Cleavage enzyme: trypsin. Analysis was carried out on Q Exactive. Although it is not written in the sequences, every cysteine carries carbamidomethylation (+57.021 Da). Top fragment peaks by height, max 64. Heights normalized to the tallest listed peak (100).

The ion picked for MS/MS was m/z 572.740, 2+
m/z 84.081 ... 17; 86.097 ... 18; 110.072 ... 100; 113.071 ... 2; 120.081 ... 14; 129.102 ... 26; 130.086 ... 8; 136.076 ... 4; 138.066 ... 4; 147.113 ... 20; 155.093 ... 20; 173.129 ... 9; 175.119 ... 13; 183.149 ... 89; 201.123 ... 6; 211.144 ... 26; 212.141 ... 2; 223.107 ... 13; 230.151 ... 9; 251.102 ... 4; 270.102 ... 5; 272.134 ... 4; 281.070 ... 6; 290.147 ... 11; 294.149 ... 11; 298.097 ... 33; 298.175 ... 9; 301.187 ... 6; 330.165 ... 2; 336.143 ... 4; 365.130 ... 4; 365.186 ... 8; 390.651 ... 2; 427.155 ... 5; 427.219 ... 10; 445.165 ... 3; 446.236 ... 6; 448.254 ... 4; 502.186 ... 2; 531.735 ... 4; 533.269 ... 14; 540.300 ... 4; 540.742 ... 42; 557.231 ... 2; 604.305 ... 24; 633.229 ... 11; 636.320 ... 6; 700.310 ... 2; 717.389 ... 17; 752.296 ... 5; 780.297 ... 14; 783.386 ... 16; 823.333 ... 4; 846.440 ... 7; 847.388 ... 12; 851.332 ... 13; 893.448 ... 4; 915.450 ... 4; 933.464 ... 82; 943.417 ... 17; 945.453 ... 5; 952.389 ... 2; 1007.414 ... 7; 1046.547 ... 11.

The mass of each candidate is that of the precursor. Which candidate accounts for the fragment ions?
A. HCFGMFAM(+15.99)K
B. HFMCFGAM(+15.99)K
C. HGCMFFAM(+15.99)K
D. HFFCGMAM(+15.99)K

Answer: A

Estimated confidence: 99%
Explained peaks: 84.081 [K-17 immonium], 110.072 [H immonium], 120.081 [F immonium], 129.102 [y1-18], 130.086 [y1-17], 147.113 [y1], 230.151 [y2-64], 270.102 [a2], 294.149 [y2], 298.097 [b2], 301.187 [y3-64], 365.130 [int(CFG)], 365.186 [y3], 390.651 [b6^2+], 427.155 [b3-18], 445.165 [b3], 448.254 [y4-64], 502.186 [b4], 540.742 [precursor-64^2+], 633.229 [b5], 636.320 [y6-64], 700.310 [y6], 752.296 [a6], 780.297 [b6], 783.386 [y7-64], 823.333 [a7], 847.388 [y7], 851.332 [b7], 943.417 [y8-64], 1007.414 [y8]